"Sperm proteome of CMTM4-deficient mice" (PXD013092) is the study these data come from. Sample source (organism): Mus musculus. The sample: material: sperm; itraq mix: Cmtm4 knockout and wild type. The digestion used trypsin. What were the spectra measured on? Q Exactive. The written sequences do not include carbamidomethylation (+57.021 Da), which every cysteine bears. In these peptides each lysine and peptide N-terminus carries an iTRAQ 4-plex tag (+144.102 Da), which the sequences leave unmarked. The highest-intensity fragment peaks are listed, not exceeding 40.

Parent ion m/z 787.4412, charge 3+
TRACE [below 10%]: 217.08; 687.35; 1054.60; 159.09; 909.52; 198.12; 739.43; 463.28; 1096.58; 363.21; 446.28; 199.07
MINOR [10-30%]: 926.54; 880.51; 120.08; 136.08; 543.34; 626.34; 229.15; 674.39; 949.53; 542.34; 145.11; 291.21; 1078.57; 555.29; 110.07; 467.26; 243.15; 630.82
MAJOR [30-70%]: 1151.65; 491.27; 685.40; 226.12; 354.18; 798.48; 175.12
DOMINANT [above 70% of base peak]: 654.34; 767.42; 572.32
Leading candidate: FAQYLISELPQQILPTAQR [0.99]
PTMs: only the fixed ones
Error: -0.2 ppm
Matched intensity: 85%
Backbone bonds with an ion: 13 of 18
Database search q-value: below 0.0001
Protein match: Zinc finger SWIM domain-containing protein 8 (Zswim8, Q3UHH1)
Position in protein: 235-253
Neutral mass: 2359.302 Da
Order not shown by the fragments: F1-A2, S7-E8, P15-Q18
Matched peaks:
| m/z | ion |
|---|---|
| 120.08 | immonium F |
| 136.08 | immonium Y |
| 145.11 | cleaved tag |
| 175.12 | y1+ |
| 198.12 | internal PQ-CO |
| 199.07 | internal SE-H2O |
| 217.08 | internal SE |
| 226.12 | internal PQ |
| 354.18 | internal PQQ |
| 363.21 | b2+ |
| 463.28 | a3+ |
| 467.26 | internal LPQQ |
| 491.27 | b3+ |
| 555.29 | y5-NH3+ |
| 572.32 | y5+ |
| 626.34 | a4+ |
| 654.34 | b4+ |
| 685.40 | y6+ |
| 739.43 | a5+ |
| 767.42 | b5+ |
| 798.48 | y7+ |
| 880.51 | b6+ |
| 909.52 | y8-NH3+ |
| 926.54 | y8+ |
| 949.53 | b7-H2O+ |
| 1054.60 | y9+ |
| 1078.57 | b8-H2O+ |
| 1096.58 | b8+ |
| 1151.65 | y10+ |